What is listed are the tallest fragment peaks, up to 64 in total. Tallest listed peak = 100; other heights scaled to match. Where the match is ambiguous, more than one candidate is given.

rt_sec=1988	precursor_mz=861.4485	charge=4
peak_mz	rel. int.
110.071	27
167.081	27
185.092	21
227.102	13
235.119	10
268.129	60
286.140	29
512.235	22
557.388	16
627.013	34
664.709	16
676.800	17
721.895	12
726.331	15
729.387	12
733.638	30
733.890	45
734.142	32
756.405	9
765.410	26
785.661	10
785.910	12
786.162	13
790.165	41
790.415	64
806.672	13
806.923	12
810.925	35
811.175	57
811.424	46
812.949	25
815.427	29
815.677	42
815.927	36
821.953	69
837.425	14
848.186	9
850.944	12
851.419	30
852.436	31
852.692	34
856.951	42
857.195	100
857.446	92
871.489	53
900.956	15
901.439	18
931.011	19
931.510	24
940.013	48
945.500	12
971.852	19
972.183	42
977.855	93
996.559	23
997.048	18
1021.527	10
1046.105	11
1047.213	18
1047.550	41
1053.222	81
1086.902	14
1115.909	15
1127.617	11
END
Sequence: PSTPEPHEQWYVLHVLSGQENSVRDRIIR (99%)
Elemental formula: C152H236N46O46
Explained intensity: 67%
Cleavages seen: 14 of 28
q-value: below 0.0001
Protein match: Transcription termination/antitermination protein NusG (nusG, B2UQY7)
Location: 2-30
Taxon: Akkermansia muciniphila
Measured neutral mass: 3441.765 Da
Order not fixed by the main ion series: P4-E5, H7-W10, G18-D25, R26-R29
Identified fragments: 110.07 is Imm-H, 167.08 is b(2)-H2O, 185.09 is b(2), 227.10 is internal PE, 235.12 is internal PH, 268.13 is b(3)-H2O, 286.14 is b(3), 512.24 is b(5), 557.39 is y(4), 627.01 is y(16)(3+), 664.71 is y(17)(3+), 676.80 is b(11)(2+), 721.90 is y(12)(2+), 726.33 is b(12)(2+), 756.41 is y(13)-H2O(2+), 765.41 is y(13)(2+), 790.17 is y(26)(4+), 790.42 is y(26)(4+) iso1, 812.95 is y(14)-H2O(2+), 815.43 is y(27)(4+), 815.68 is y(27)(4+) iso1, 815.93 is y(27)(4+) iso2, 821.95 is y(14)(2+), 856.95 is prec-H2O(4+), 857.20 is prec-NH3(4+), 857.45 is prec-NH3(4+) iso1, 871.49 is y(15)(2+), 931.01 is y(16)-H2O(2+), 931.51 is y(16)-NH3(2+), 940.01 is y(16)(2+), 945.50 is y(23)(3+), 977.86 is y(24)(3+), 996.56 is y(17)(2+), 1053.22 is y(26)(3+), 1086.90 is y(27)(3+), 1115.91 is y(28)(3+), 1127.62 is y(19)(2+)

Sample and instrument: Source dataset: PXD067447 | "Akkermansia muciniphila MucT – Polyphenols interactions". The sample analysed here came from Akkermansia muciniphila ATCC BAA-835. Experimental condition: strain: MucT (ATCC BAA-835); material: cells; medium: basal medium; treatment: vehicle control; time: 21 h. The enzyme used for digestion was trypsin. Mass spectrometer Orbitrap Exploris 480, fragmentation HCD.